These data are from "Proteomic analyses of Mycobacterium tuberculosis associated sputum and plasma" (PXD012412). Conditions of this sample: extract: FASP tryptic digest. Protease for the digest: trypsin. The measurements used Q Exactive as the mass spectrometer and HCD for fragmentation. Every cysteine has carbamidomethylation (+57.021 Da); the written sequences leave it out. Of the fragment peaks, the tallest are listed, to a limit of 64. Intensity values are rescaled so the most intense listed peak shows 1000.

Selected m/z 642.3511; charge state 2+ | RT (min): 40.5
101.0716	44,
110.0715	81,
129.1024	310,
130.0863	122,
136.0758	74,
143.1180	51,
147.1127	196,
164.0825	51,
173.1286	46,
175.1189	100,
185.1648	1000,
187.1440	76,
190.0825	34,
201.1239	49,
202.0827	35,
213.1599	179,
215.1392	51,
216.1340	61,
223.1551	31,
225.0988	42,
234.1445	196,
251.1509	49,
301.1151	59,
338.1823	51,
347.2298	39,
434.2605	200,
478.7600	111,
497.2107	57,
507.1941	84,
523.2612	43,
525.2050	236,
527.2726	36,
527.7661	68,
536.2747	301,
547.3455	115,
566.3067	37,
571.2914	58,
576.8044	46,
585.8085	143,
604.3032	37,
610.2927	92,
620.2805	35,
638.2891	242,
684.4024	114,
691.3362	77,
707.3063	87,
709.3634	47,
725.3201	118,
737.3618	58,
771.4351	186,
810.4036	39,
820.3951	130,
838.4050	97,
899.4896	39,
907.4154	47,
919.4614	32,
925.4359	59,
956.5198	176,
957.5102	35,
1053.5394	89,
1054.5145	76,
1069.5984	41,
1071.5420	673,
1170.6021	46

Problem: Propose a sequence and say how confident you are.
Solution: LVN[Deamidated]GQSHISLSK, probability 0.99

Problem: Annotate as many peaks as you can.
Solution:
  147.1127 y1
  234.1445 y2
  347.2298 y3
  434.2605 y4
  547.3455 y5
  684.4024 y6
  771.4351 y7
  899.4896 y8
  956.5198 y9
  478.7600 y9²⁺
  1071.5420 y10
  536.2747 y10²⁺
  1170.6021 y11
  585.8085 y11²⁺
  213.1599 b2
  737.3618 b7
  129.1024 y1-H2O
  130.0863 y1-NH3
  216.1340 y2-H2O
  1053.5394 y10-H2O
  1054.5145 y10-NH3
  527.2726 y10-H2O²⁺
  527.7661 y10-NH3²⁺
  576.8044 y11-H2O²⁺
  919.4614 b9-H2O
  185.1648 a2
  709.3634 a7
  173.1286 internal-IS-CO
  201.1239 internal-IS
  223.1551 internal-HI-CO
  225.0988 internal-SH
  251.1509 internal-HI
  301.1151 internal-N[Deamidated]GQ
  338.1823 internal-SHI
  101.0716 imm(Q)
  110.0715 imm(H)